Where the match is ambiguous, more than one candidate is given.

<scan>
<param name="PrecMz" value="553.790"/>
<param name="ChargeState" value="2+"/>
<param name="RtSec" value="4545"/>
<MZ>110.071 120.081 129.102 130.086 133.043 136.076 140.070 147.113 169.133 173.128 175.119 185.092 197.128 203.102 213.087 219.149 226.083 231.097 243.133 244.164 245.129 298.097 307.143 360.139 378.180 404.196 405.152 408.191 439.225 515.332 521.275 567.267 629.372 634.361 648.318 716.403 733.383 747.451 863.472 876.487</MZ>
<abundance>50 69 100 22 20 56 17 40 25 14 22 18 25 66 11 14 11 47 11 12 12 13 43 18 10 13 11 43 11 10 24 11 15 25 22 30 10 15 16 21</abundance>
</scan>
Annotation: 147.113 is y1 | 307.143 is y2 | 408.191 is y3 | 521.275 is y4 | 634.361 is y5 | 876.487 is y7 | 231.097 is b2 | 360.139 is b3 | 129.102 is y1-H2O | 130.086 is y1-NH3 | 213.087 is b2-H2O | 203.102 is a2 | 133.043 is immonium C(cam)
Peptide call: TEELLLTC[Carbamidomethyl]K
Certainty: 0.99
Modified residues: carbamidomethylation on C8
Calculated monoisotopic mass: 1105.5689 Da
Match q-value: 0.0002
From protein: Pseudouridylate synthase RPUSD4, mitochondrial (Rpusd4, Q9CWX4)
Residues: 336-344
Protein's organism: Mus musculus
Likely also present: ENFSNINLR (2+), giving 175.119 is y1 | 515.332 is y4 | 629.372 is y5 | 716.403 is y6 | 863.472 is y7

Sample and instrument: Sample origin: Mus musculus. FASP digestion (TCEP reduction, iodoacetamide alkylation, trypsin/LysC), C18 StageTip desalting; nanoLC on 50 cm C18 column, 150 min gradient, Orbitrap Exploris 480, data-dependent HCD acquisition, label-free quantification. The enzyme used for digestion was trypsin. Spectra were recorded on Orbitrap Exploris 480 using HCD fragmentation.